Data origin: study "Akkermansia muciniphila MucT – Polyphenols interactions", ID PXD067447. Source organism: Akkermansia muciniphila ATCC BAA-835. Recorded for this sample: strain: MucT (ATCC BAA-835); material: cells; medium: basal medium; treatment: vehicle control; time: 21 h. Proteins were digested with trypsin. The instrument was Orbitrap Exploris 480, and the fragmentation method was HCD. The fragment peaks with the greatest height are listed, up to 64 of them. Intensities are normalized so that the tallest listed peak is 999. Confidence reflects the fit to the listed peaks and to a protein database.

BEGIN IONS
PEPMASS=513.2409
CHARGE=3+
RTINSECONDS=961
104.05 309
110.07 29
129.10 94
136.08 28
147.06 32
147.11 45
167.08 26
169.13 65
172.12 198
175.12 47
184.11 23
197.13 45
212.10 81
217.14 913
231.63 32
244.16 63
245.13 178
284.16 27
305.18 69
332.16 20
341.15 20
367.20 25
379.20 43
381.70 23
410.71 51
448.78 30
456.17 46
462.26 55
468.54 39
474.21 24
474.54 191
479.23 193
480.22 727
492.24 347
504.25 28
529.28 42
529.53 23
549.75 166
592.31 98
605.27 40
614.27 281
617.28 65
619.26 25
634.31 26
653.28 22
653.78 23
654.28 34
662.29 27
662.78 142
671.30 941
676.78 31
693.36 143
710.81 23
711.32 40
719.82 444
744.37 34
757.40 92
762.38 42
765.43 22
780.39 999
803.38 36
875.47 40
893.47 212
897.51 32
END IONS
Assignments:
175.12: y1 +R
462.26: y3 +RM
231.63: y3++
634.31: y5 +GD
367.20: y6++ +V
410.71: y7++ +S
492.24: y8++ +Y
549.75: y9++ +D
614.27: y10++ +E
671.30: y11++ +N
719.82: y12++ +P
480.22: y12+++
197.13: b2 +VP
617.28: y5-NH3
803.38: y7-NH3
605.27: y10-H2O++
662.29: y11-H2O++
662.78: y11-NH3++
710.81: y12-H2O++
711.32: y12-NH3++
169.13: a2
341.15: int(PNE)
456.17: int(PNED)
104.05: imm(M)
136.08: imm(Y)
Peptide call: VPNEDYSVGDRMR
Estimated probability: 99%
PTMs: none | Chemical formula: C63H100N20O23S | Calculated monoisotopic mass: 1536.6991 Da | Mass error: +1.2 ppm | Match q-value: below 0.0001 | Protein match: Transcription termination/antitermination protein NusA (nusA, B2UQQ4) | Taxon: Akkermansia muciniphila | Precursor neutral mass: 1536.701 Da | Order not fixed by the main ion series: G9-D10, R11-M12